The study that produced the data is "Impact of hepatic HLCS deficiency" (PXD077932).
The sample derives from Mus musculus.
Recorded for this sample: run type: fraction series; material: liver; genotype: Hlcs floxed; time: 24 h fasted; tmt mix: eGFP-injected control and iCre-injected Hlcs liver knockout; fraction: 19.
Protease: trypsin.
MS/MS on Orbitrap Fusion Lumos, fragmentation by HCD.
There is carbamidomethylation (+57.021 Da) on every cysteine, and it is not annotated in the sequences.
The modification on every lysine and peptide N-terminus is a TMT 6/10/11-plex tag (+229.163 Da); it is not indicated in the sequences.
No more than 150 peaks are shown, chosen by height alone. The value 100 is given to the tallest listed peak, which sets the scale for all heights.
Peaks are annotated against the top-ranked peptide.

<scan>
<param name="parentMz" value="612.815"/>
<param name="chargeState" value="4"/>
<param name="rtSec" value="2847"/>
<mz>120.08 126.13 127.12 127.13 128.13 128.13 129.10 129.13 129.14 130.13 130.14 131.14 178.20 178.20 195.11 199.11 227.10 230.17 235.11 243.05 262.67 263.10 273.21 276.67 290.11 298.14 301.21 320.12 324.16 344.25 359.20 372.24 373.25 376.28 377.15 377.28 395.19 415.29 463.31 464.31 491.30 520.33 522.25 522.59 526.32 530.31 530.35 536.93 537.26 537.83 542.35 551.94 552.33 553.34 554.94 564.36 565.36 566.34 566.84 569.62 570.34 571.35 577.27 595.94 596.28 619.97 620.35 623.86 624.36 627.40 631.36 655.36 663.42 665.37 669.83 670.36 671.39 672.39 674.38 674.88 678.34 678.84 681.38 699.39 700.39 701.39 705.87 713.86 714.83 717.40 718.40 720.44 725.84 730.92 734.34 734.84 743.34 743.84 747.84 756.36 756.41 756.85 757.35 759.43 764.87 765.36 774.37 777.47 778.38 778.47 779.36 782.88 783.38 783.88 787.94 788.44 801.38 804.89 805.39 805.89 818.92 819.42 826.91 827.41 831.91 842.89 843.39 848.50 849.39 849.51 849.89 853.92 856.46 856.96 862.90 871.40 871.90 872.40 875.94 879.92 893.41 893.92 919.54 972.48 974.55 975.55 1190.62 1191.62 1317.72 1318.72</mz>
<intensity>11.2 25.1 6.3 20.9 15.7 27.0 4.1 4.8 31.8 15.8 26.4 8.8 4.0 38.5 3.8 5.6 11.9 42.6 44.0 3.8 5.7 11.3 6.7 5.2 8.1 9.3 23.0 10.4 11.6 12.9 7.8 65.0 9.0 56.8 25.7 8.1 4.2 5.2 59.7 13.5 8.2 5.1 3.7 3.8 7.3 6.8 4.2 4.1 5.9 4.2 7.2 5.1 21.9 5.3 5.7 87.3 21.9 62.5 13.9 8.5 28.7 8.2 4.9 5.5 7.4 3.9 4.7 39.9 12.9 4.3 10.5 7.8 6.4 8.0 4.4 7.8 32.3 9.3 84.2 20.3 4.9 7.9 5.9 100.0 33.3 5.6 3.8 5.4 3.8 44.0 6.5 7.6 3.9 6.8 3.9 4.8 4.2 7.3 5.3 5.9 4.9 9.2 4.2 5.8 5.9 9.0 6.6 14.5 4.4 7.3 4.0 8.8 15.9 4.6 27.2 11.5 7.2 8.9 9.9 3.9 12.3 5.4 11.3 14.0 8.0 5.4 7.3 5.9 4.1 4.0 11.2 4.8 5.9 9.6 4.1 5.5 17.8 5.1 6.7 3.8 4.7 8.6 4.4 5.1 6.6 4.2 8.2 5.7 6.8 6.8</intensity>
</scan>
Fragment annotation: 699.39 [b_5+]; 564.36 [y_3+]; 372.24 [b_2+]; 463.31 [y_2+]; 376.28 [y_1+]; 230.17 [cleaved tag]; 700.39 [b_5+ M+1]; 671.39 [a_5+]; 129.14 [tag reporter]; 570.34 [b_4+]; 128.13 [tag reporter]; 130.14 [tag reporter]; 126.13 [tag reporter]; 301.21 [b_1+]; 552.33 [b_4-H2O+]; 565.36 [y_3+ M+1]; 127.13 [tag reporter]; 130.13 [tag reporter]; 128.13 [tag reporter]; 777.47 [y_6+]; 827.41 [y_15++ M+1]; 464.31 [y_2+ M+1]; 344.25 [a_2+]; 324.16 [int. EPP]; 826.91 [y_15++]; 298.14 [int. PEA]; 672.39 [a_5+ M+1]; 373.25 [b_2+ M+1]; 131.14 [tag reporter]; 571.35 [b_4+ M+1]; 1190.62 [b_10+]; 377.28 [y_1+ M+1]; 678.84 [y_12++ M+1]; 720.44 [y_5+]; 778.47 [y_6+ M+1]; 542.35 [a_4+]; 273.21 [a_1+]; 663.42 [y_4+]; 127.12 [tag reporter]; 681.38 [b_5-H2O+]; 848.50 [y_7+]; 1191.62 [b_10+ M+1]; 701.39 [b_5+ M+2]; 713.86 [y_13++]; 553.34 [b_4-H2O+ M+1]; 678.34 [y_12++]; 129.13 [tag reporter]; 919.54 [y_8+]; 778.38 [y_14++]; 669.83 [y_12-NH3++]; 395.19 [int. PPEA]; 849.51 [y_7+ M+1]; 522.25 [int. PTEPP]
Candidates: {"AAPTEPPEAPEATAAGGVTSK, carrying a calcium ion in place of two protons (+37.947 Da) at an undetermined site": 0.90}
From protein: Triokinase/FMN cyclase (Tkfc, Q8VC30)
Protein positions: 352-372
Organism: Mus musculus
Precursor neutral mass: 2447.231 Da